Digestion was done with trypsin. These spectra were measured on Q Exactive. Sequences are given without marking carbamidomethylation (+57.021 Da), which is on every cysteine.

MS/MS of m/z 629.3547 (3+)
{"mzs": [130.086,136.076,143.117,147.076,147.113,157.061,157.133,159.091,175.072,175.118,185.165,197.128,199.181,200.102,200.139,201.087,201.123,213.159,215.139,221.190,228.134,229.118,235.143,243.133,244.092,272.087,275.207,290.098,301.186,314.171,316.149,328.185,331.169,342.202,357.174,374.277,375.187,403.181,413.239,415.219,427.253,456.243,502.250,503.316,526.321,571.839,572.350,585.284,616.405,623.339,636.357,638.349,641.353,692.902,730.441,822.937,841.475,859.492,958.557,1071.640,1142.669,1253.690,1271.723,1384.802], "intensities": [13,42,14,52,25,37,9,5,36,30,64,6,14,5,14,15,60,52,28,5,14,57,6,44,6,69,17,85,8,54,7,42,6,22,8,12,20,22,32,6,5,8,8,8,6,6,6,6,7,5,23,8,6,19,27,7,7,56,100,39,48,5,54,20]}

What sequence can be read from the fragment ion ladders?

The precursor's neutral mass is 1885.042 Da, given m/z 629.3547 and charge 3+.

y-ion ladder, read starting at the C-terminus, from H2O plus a proton (19.018):
y1 147.113: +128.095 = K
y2 275.207: +128.094 = K
y3 374.277: +99.070 = V
y4 503.316: +129.039 = E
y5 616.405: +113.089 = L/I
y6 730.441: +114.036 = N
y7 859.492: +129.051 = E
y8 958.557: +99.065 = V
y9 1071.640: +113.083 = L/I
y10 1142.669: +71.029 = A
y11 1271.723: +129.054 = E
y12 1384.802: +113.079 = L/I
What is left from the last y ion to MH+: 501.25 = a gap, left open

b series, reading in from the N-terminus, initial value a proton (1.007):
b2 175.072: +174.065 = possibly S + S
b3 290.098: +115.026 = D
b4 403.181: +113.083 = L/I
b5 502.250: +99.069 = V

Reading, N- to C-terminus: [174.065]DLVLEALVENLEVKK (unresolved stretches are given as masses). Read L as L or I.

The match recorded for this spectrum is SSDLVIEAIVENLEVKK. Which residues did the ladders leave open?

SS accounts for the 174.065 gap (calc. 174.064).
Whole peptide: calculated 1885.041 Da, measured 1885.042.

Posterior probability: 0.99
What each peak is:
* 130.086 = y1-17
* 147.076 = a2
* 147.113 = y1
* 157.061 = b2-18
* 175.072 = b2
* 185.165 = internal LV-28
* 200.139 = internal NL-28
* 201.087 = internal EA
* 201.123 = internal DL-28
* 213.159 = internal LV
* 215.139 = internal IE-28
* 228.134 = internal NL
* 229.118 = internal DL
* 243.133 = internal IE
* 244.092 = internal EN
* 272.087 = b3-18
* 275.207 = y2
* 290.098 = b3
* 314.171 = internal IEA
* 316.149 = internal SDL
* 328.185 = internal DLV
* 342.202 = internal VIE
* 357.174 = internal ENL
* 374.277 = y3
* 375.187 = a4
* 403.181 = b4
* 413.239 = internal VIEA
* 415.219 = internal SDLV
* 427.253 = internal IEAI
* 456.243 = internal IVEN
* 502.250 = b5
* 503.316 = y4
* 571.839 = y10^2
* 616.405 = y5
* 623.339 = precursor-18^3
* 636.357 = y11^2
* 692.902 = y12^2
* 730.441 = y6
* 841.475 = y7-18
* 859.492 = y7
* 958.557 = y8
* 1071.640 = y9
* 1142.669 = y10
* 1253.690 = y11-18
* 1271.723 = y11
* 1384.802 = y12